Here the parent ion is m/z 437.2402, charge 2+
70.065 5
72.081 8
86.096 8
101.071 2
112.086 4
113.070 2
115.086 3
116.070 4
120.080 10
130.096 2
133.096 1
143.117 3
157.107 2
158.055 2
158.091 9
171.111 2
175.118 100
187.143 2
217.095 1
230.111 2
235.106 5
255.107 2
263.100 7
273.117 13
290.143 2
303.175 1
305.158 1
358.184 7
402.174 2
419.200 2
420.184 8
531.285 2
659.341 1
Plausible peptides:
- ITQVEQR, probability 95%
Modifications: none | Calculated mass: 872.4716 Da | Matched intensity: 63% | Bonds covered: 4 of 6 | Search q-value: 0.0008 | Source protein: Cell shape-determining protein MreB (mreB, A0A0K2G8L5) | Precursor neutral mass: 872.466 Da | Stretches of unproven order: I1-T2, V4-E5
Fragment assignments:
- immonium V, 72.081
- immonium L/I, 86.096
- immonium Q, 101.071
- immonium R-NH3, 112.086
- y(1)-H2O, 157.107
- y(1)-NH3, 158.091
- y(1), 175.118
- a(2), 187.143
- int TQ, 230.111
- y(2), 303.175
- y(4), 531.285
- y(5), 659.341

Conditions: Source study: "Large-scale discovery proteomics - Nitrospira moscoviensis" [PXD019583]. Sampled organism(s): Nitrospira moscoviensis. Sample details: run type: fraction series; strain: M-1; genome: NZ_CP011801.1; material: cells; medium: NOB mineral salts medium with nitrite; setting: membrane bioreactor, steady state; extract: soluble protein fraction, high pH reversed-phase fractionated; fraction: high pH fraction 1. Digestion enzyme: trypsin. The instrument in this experiment was Q Exactive.